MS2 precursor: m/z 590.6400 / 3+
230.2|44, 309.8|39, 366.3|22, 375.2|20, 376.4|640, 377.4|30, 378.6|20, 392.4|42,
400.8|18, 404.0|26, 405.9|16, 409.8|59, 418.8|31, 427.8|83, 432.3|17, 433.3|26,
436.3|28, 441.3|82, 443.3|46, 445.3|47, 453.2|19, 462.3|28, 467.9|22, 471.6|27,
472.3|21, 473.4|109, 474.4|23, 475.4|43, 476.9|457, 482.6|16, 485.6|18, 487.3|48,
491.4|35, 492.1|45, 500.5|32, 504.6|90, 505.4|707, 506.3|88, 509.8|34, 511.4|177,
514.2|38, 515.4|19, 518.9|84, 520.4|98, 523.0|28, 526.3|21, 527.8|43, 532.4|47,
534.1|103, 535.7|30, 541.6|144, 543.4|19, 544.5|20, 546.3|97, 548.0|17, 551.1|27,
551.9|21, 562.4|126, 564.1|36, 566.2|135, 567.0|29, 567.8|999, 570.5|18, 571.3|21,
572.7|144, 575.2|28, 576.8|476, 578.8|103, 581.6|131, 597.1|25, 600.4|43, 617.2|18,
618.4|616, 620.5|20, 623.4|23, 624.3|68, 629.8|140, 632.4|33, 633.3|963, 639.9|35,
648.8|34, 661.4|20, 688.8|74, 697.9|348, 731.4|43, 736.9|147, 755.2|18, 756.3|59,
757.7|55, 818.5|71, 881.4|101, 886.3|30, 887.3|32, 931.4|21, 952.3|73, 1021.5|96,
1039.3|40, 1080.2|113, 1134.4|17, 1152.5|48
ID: (+229.16)-NS(+79.97)SPGEASLLEK(+229.16) (prob. 50%) / (+229.16)-NSS(+79.97)PGEASLLEK(+229.16) (prob. 45%)
The peaks do not settle the modification site.
Species: Homo sapiens; Measured neutral mass: 1768.898 Da
Peak identities, taking the likeliest candidate: 376.4: y1+, 377.4: y1+ isotope, 392.4: b6-H3PO4++, 427.8: b7-H3PO4++, 441.3: b6++, 445.3: y6++, 476.9: b7++, 487.3: y2-H2O+, 505.4: y2+, 506.3: y2+ isotope, 509.8: y7++, 511.4: b8-H2O++ or b2+, 520.4: b8++, 527.8: b9-H3PO4++, 567.8: b9-H2O++, 576.8: b9++, 600.4: y3-H2O+, 618.4: y3+, 633.3: b10++, 697.9: b11++, 818.5: y5+, 881.4: b6+, 1021.5: b8-H2O+, 1152.5: b9+

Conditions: The origin of the sample is Homo sapiens. Experimental condition: strain: HEK293T; material: cells; extract: phosphopeptide enrichment (Fe-NTA); fraction: 5. For digestion, trypsin was used. Setup: Orbitrap Fusion Lumos, CID. MS2 resolution: low (0.5 m/z tolerance).